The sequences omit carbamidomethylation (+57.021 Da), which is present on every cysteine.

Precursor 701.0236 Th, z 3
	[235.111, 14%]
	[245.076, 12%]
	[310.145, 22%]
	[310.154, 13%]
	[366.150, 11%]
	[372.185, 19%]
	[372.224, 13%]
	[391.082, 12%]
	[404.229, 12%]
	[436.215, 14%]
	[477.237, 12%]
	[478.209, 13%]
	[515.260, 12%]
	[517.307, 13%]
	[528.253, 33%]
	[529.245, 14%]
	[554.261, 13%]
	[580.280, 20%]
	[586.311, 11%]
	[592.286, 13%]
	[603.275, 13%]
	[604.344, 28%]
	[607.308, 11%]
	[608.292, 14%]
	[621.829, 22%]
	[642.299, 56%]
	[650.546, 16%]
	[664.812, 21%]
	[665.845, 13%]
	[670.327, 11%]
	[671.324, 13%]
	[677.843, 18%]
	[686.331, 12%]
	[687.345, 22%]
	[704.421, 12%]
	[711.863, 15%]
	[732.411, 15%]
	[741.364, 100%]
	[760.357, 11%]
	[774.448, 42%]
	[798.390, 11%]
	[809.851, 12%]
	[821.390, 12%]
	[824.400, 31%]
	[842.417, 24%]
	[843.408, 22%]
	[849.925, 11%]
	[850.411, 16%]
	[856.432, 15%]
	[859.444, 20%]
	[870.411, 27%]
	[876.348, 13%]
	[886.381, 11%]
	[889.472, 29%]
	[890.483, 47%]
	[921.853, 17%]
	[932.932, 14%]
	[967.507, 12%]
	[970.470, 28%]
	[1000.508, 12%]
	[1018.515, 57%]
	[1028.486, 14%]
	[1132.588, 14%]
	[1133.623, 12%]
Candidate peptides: {"TAHFANVTQIEDAVSLWAK": "99%"}
Modified residues: none
Calculated mass: 2100.0640 Da
Precursor error: -7.1 ppm
From protein: Splicing factor 3A subunit 3 (SF3A3, Q12874)
Organism: Homo sapiens
Observed mass: 2100.049 Da
Termini: one end was not made by the enzyme
Residues whose order the peaks leave open: A2-H3, F4-A5, A13-V14, W17-K19
Assigned peaks: 245.076 = ED internal | 310.154 = b3 | 404.229 = y3 | 517.307 = y4 | 528.253 = b5 | 604.344 = y5 | 621.829 = y11-NH3^2+ | 642.299 = b6 | 741.364 = b7 | 774.448 = y7 | 824.400 = b8-H2O | 842.417 = b8 | 889.472 = y8 | 970.470 = b9 | 1000.508 = y18^2+ | 1018.515 = y9

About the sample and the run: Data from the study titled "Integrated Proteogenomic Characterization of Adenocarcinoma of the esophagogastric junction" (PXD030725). The origin of the sample is Homo sapiens. Sample conditions: material: esophagogastric junction tissue. Digestion was done with trypsin. The instrument was autoflex.